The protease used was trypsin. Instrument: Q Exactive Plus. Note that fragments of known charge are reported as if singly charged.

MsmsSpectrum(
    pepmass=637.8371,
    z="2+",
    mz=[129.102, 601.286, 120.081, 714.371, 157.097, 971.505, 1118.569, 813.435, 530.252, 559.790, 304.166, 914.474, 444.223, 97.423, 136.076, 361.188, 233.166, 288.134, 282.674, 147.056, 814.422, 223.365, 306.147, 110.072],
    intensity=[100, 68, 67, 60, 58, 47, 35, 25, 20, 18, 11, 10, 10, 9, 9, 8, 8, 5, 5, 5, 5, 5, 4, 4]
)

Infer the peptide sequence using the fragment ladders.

The precursor ion (m/z 637.8371, charge 2+) has a neutral mass of 1273.660 Da.

y ladder from the C-terminus, baseline water + proton = 19.018:
y ion 530.252: +511.234 = unidentified residues
y ion 601.286: +71.034 = A
y ion 714.371: +113.085 = L/I
y ion 813.435: +99.064 = V
y ion 914.474: +101.039 = T
y ion 971.505: +57.031 = G
y ion 1118.569: +147.064 = F
Spacing between the final y ion and MH+: 156.10 = a gap that could be R, or G + V

The b series is read from the N-terminus and starts from a proton (1.007):
b ion 157.097: +156.090 = a gap that could be R, or G + V
b ion 304.166: +147.069 = F
b ion 361.188: +57.022 = G

These singly charged ions give only part of the sequence: <156.090>FGTVLA<511.234>. Read L as L or I.

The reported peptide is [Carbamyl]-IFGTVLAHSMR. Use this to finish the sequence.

Gap 156.090 -> [Carbamyl]-I (156.090)
Gap 511.234 -> HSMR (511.233)
Peptide mass: 1273.660 Da (calculated).

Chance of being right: 85%
Ion assignments: y4 = 530.25 | y5 = 601.29 | y6 = 714.37 | y7 = 813.44 | y8 = 914.47 | y9 = 971.51 | y10 = 1118.57 | y10^2+ = 559.79 | b1 = 157.10 | b2 = 304.17 | b3 = 361.19 | b4-H2O = 444.22 | a1 = 129.10 | imm(H) = 110.07 | imm(F) = 120.08